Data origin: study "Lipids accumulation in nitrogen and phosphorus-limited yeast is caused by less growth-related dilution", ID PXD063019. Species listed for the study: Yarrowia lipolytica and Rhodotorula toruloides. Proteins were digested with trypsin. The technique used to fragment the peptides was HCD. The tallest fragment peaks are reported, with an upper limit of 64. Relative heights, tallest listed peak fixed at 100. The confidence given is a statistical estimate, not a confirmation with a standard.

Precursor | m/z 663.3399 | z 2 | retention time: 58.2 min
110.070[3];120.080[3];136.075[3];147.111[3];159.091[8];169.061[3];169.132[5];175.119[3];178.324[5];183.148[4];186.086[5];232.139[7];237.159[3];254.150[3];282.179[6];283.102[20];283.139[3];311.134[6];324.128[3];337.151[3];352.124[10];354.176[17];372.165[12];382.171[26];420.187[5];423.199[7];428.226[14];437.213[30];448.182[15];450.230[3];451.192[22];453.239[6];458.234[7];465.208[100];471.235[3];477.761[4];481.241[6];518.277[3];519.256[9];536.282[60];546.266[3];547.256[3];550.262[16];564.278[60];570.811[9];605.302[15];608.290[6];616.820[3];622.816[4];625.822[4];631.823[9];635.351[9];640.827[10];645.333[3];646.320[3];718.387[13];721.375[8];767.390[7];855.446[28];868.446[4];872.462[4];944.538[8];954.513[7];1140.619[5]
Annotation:
175.119,y1
232.139,y2
458.234,y4
605.302,y5
718.387,y6
855.446,y7
428.226,y7++
954.513,y8
477.761,y8++
186.086,b2
372.165,b3
471.235,b4
608.290,b5
721.375,b6
868.446,b7
625.822,y10-H2O++
169.061,b2-NH3
110.070,immonium H
120.080,immonium F
159.091,immonium W
Likeliest peptide: GQWVHIFPEGR, probability 99%
Modified residues: none; Monoisotopic mass: 1324.6677 Da; Mass error: -1.8 ppm; Intensity explained: 22%; Backbone bonds with an ion: 8 of 10; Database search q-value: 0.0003; Measured neutral mass: 1324.665 Da; Stretches of unproven order: G1-Q2, P8-E9